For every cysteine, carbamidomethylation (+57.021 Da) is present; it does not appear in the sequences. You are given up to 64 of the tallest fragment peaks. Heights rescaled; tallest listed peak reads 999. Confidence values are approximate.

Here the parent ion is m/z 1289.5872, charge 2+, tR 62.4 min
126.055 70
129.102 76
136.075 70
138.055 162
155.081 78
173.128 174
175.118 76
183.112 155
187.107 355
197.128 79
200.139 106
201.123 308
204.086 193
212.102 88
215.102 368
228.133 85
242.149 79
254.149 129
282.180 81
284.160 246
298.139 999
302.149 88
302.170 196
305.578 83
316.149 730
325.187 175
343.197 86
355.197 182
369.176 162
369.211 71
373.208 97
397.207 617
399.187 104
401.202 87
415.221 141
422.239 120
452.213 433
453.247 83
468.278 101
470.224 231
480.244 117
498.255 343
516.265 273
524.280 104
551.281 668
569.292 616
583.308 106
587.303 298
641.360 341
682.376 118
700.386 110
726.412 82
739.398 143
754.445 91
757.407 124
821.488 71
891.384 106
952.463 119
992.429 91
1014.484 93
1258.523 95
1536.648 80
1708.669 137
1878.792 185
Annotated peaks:
y7 891.384
y8 +T 992.429
y10 +HE 1258.523
y12 +MF 1536.648
y16 1878.792
b2 +DV 215.102
b3 +T 316.149
b4 +V 415.221
b5 +T 516.265
b6 +A 587.303
b7 +I 700.386
b8 +G 757.407
b3-H2O 298.139
b4-H2O 397.207
b5-H2O 498.255
b6-H2O 569.292
b7-H2O 682.376
b8-H2O 739.398
a2 187.107
int. VT-CO 173.128
int. VT-H2O 183.112
int. NL-CO 200.139
int. VT 201.123
int. NL 228.133
int. AIG 242.149
int. TVT-H2O 284.160
int. TVT 302.170
int. TAIG 343.197
int. TVTA 373.208
imm Y 136.075
Match: DVTVTAIGIGDMFHETHESENLY, secure
Calculated mass: 2577.1693 Da
Intensity explained: 60%
Cleavages seen: 11 of 22
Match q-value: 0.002
Neutral mass: 2577.160 Da
Cleavage: one end was not made by the enzyme

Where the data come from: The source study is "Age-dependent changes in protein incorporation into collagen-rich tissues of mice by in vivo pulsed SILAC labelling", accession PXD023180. Sample source (organism): Mus musculus. Experimental condition: treatment: pulsed SILAC heavy lysine diet. The digestion used trypsin. Fragmentation was carried out by HCD.